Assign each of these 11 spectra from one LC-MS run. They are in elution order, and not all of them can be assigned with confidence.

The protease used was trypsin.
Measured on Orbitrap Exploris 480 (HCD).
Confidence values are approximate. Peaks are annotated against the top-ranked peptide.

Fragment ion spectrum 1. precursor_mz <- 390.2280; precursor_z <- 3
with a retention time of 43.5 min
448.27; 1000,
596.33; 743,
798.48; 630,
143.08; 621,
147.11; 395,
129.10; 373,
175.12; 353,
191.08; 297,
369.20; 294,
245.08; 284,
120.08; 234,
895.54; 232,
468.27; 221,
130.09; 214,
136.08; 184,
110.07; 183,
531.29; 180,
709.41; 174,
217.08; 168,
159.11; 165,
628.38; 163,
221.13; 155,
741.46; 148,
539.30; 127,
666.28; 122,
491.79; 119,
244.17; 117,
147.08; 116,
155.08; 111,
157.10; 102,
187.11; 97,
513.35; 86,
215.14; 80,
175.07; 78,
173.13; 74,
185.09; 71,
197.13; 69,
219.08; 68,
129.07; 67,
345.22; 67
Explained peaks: 147.11 [y1 +K], 513.35 [y4 +RPL], 628.38 [y5 +D], 741.46 [y6 +L], 798.48 [y7 +G], 895.54 [y8 +P], 448.27 [y8²⁺], 491.79 [y9²⁺ +S], 187.11 [b2 +VS], 129.10 [y1-H2O], 130.09 [y1-NH3], 159.11 [a2]
Best hit: VSSPGLDRPLK (confidence 99%)

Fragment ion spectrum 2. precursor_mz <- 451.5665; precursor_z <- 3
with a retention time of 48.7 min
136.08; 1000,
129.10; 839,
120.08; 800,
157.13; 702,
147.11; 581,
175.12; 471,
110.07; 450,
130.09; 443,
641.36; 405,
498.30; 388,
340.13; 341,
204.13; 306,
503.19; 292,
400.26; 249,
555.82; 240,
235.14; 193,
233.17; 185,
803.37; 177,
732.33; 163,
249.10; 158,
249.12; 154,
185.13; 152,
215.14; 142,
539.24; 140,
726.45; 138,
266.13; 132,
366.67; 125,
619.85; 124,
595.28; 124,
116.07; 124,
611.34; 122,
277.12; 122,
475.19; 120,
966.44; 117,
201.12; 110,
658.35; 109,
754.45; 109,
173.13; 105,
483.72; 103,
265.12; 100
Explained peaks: 147.11 [y1 +K], 204.13 [y2 +G], 400.26 [y4 +PV], 129.10 [y1-H2O], 130.09 [y1-NH3], 595.28 [b12-NH3²⁺], 235.14 [a2], 120.08 [imm F], 136.08 [imm Y]
Best hit: VYGDGAFKDPVGK (confidence 75%)

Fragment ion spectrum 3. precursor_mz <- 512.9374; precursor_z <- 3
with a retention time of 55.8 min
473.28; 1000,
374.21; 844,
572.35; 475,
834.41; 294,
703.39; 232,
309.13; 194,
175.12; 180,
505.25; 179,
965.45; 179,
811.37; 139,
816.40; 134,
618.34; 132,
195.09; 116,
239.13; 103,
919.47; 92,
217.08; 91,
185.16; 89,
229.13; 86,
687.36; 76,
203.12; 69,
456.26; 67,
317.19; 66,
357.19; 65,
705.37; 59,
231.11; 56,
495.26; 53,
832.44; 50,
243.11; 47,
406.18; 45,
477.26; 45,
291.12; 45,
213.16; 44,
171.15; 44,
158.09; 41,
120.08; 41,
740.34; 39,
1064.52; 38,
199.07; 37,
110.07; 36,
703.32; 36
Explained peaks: 175.12 [y1 +R], 317.19 [y3 +AA], 374.21 [y4 +G], 473.28 [y5 +V], 572.35 [y6 +V], 703.39 [y7 +M], 832.44 [y8 +E], 919.47 [y9 +S], 195.09 [b2 +GH], 309.13 [b3 +N], 406.18 [b4 +P], 505.25 [b5 +V], 618.34 [b6 +L], 705.37 [b7 +S], 834.41 [b8 +E], 965.45 [b9 +M], 1064.52 [b10 +V], 158.09 [y1-NH3], 229.13 [y2-NH3], 357.19 [y4-NH3], 456.26 [y5-NH3], 291.12 [b3-H2O], 687.36 [b7-H2O], 816.40 [b8-H2O], 477.26 [a5], 185.16 [internal-VL-CO], 199.07 [internal-SE-H2O], 203.12 [internal-MV-CO], 213.16 [internal-VL], 217.08 [internal-SE], 231.11 [internal-MV], 110.07 [imm H]
Best hit: GHNPVLSEMVVGAAR (confidence 99%)

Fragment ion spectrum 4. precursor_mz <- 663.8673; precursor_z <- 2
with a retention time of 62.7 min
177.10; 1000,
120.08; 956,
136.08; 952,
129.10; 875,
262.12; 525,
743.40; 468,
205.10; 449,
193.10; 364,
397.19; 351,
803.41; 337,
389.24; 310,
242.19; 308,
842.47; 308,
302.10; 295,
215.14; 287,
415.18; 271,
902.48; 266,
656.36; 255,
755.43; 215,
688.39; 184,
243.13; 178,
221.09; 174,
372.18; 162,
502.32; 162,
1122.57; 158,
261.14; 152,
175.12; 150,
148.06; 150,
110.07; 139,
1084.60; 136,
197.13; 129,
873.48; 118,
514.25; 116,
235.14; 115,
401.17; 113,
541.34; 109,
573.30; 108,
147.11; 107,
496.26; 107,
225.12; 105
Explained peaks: 175.12 [y1 +R], 573.30 [y5], 743.40 [y7 +GL], 842.47 [y8 +V], 1084.60 [y10 +EI], 243.13 [b2 +EI], 372.18 [b3 +E], 225.12 [b2-H2O], 215.14 [a2]
Best hit: EIEIVGLTEAPR (confidence 99%)

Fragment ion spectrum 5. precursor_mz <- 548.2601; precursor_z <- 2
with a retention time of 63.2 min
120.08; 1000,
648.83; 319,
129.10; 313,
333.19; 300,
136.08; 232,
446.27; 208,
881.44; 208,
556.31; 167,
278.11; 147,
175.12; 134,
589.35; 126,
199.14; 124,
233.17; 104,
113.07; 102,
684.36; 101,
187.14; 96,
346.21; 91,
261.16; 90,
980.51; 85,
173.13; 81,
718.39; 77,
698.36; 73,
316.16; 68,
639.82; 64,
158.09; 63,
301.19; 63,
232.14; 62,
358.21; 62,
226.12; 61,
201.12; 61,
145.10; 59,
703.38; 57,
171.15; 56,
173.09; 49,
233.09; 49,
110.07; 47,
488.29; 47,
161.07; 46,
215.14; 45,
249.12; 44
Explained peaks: 175.12 [y1 +R], 589.35 [y5], 718.39 [y6 +E], 158.09 [y1-NH3], 120.08 [imm F]
Best hit: DDFEGFPLR (confidence 75%)

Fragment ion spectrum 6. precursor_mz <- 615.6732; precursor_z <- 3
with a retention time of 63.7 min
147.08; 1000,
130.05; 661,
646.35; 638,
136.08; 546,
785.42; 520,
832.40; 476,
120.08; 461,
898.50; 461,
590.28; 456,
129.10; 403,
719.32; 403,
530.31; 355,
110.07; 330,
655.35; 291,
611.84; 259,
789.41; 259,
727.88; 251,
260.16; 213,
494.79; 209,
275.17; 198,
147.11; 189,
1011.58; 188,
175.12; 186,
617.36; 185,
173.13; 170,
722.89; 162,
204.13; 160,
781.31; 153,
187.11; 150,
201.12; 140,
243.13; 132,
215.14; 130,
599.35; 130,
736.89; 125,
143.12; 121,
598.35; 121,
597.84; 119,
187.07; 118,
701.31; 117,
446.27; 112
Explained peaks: 147.11 [y1 +K], 204.13 [y2 +G], 275.17 [y3 +A], 590.28 [y6 +GEE], 719.32 [y7 +E], 832.40 [y8 +L], 599.35 [b6], 785.42 [b8 +AD], 898.50 [b9 +L], 1011.58 [b10 +I], 129.10 [y1-H2O], 187.11 [y2-NH3], 701.31 [y7-H2O]
Best hit: KATQGLADLILEGEEAGK via the M+2 peak (confidence 90%)

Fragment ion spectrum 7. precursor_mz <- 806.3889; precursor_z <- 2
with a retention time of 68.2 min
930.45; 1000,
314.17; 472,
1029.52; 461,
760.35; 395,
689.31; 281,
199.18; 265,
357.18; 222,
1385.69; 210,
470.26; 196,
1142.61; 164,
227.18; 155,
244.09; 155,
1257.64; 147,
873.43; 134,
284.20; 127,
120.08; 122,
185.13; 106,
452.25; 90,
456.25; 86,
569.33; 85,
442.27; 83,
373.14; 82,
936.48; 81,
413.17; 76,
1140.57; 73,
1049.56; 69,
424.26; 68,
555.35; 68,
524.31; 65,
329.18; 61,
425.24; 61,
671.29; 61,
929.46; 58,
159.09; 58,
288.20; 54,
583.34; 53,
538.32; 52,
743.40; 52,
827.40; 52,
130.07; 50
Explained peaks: 288.20 [y2 +LR], 827.40 [y6], 1140.57 [y9 +AEL], 244.09 [b2 +NE], 373.14 [b3 +E], 120.08 [imm F]
Best hit: NEEVAELFYNDLR (confidence 55%)

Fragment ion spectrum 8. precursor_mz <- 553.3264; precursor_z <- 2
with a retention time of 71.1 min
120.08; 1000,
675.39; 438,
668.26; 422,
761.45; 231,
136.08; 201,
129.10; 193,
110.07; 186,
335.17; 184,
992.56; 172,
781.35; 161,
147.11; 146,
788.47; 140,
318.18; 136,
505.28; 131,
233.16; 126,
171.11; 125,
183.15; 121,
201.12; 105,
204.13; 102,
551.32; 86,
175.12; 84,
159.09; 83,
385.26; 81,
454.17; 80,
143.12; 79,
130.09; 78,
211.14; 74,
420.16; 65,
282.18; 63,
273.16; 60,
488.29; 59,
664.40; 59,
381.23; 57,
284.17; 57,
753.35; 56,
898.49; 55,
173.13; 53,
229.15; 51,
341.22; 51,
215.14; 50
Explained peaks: 147.11 [y1 +K], 204.13 [y2 +G], 335.17 [y3 +M], 505.28 [y5 +GI], 675.39 [y7 +GL], 788.47 [y8 +I], 992.56 [y10 +GF], 171.11 [b2 +IG], 318.18 [b3 +F], 488.29 [b5 +IG], 129.10 [y1-H2O], 130.09 [y1-NH3], 143.12 [a2], 341.22 [internal-IGLG], 120.08 [imm F]
Best hit: IGFIGLGIMGK (confidence 99%)

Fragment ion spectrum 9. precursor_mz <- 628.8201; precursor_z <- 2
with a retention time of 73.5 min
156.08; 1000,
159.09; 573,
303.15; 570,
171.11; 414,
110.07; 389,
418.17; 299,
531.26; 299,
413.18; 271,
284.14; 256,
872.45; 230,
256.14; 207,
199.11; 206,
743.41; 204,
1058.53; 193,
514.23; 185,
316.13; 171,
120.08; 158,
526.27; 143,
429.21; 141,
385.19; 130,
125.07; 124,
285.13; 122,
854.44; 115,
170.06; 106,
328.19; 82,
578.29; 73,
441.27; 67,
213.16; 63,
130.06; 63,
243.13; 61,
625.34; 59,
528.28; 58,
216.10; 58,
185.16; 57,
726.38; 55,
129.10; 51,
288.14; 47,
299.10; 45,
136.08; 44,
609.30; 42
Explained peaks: 156.08 [y1 +H], 303.15 [y2 +F], 418.17 [y3 +D], 531.26 [y4 +I], 743.41 [y6 +LV], 872.45 [y7 +E], 1058.53 [y8 +W], 578.29 [y9²⁺ +P], 199.11 [b2 +TP], 385.19 [b3 +W], 514.23 [b4 +E], 726.38 [b6 +LV], 285.13 [y2-H2O], 854.44 [y7-H2O], 609.30 [b5-H2O], 171.11 [a2], 185.16 [internal-LV-CO], 213.16 [internal-LV], 243.13 [internal-EL], 256.14 [internal-PW-CO], 284.14 [internal-PW], 288.14 [internal-WE-CO], 316.13 [internal-WE], 328.19 [internal-VID], 413.18 [internal-PWE], 429.21 [internal-WEL], 441.27 [internal-LVID], 526.27 [internal-PWEL], 528.28 [internal-WELV], 625.34 [internal-PWELV], 110.07 [imm H], 120.08 [imm F], 159.09 [imm W]
Best hit: TPWELVIDFH (confidence 99%)

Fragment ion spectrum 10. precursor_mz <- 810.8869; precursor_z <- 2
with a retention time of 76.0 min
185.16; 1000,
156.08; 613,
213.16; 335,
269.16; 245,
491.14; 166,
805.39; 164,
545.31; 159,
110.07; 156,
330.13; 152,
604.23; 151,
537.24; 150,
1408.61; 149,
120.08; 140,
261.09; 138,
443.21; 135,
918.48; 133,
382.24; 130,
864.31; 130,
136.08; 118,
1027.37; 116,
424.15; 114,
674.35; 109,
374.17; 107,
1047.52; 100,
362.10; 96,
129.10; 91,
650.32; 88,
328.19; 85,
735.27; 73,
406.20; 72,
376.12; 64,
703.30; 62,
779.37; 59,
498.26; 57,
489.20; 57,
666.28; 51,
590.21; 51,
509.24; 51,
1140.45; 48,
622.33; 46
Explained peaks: 156.08 [y1 +H], 269.16 [y2 +I], 382.24 [y3 +L], 545.31 [y4 +Y], 674.35 [y5 +E], 805.39 [y6 +M], 918.48 [y7 +L], 1047.52 [y8 +E], 1408.61 [y11 +DDM], 213.16 [b2 +IV], 328.19 [b3 +D], 443.21 [b4 +D], 703.30 [b6 +ME], 185.16 [a2], 261.09 [internal-ME], 330.13 [internal-VDD], 362.10 [internal-DDM], 374.17 [internal-MEL], 376.12 [internal-DME], 406.20 [internal-EYL], 424.15 [internal-MEY], 489.20 [internal-DMEL], 491.14 [internal-DDME], 537.24 [internal-LMEY], 110.07 [imm H], 136.08 [imm Y]
Best hit: IVDDMELMEYLIH (confidence 99%)

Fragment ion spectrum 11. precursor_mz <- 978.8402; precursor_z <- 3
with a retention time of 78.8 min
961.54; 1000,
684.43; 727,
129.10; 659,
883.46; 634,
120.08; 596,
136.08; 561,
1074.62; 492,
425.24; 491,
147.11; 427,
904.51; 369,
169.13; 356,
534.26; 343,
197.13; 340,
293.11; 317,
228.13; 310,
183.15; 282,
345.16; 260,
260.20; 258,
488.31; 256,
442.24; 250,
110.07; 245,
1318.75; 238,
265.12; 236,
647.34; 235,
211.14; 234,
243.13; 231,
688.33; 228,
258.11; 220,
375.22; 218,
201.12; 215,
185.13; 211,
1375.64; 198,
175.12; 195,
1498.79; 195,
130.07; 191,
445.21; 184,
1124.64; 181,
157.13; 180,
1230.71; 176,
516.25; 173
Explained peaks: 147.11 [y1 +K], 260.20 [y2 +I], 375.22 [y3 +D], 488.31 [y4 +L], 684.43 [y6 +PV], 904.51 [y8 +GY], 961.54 [y9 +G], 1074.62 [y10 +L], 1230.71 [y12 +GV], 293.11 [b2 +EY], 534.26 [b5 +IGA], 647.34 [b6 +I], 1375.64 [b13], 129.10 [y1-H2O], 445.21 [b4-H2O], 516.25 [b5-H2O], 265.12 [a2], 157.13 [internal-AI-CO], 169.13 [internal-PV-CO], 185.13 [internal-AI], 197.13 [internal-PV], 228.13 [internal-LGG], 243.13 [internal-LE], 258.11 [internal-QE], 425.24 [internal-PVLD], 136.08 [imm Y]
Best hit: EYIGAIDN(deam)GIQEALESGVLGGYPVLDIK (confidence 75%); alternatively EYIGAIDNGIQ(deam)EALESGVLGGYPVLDIK (confidence 5%)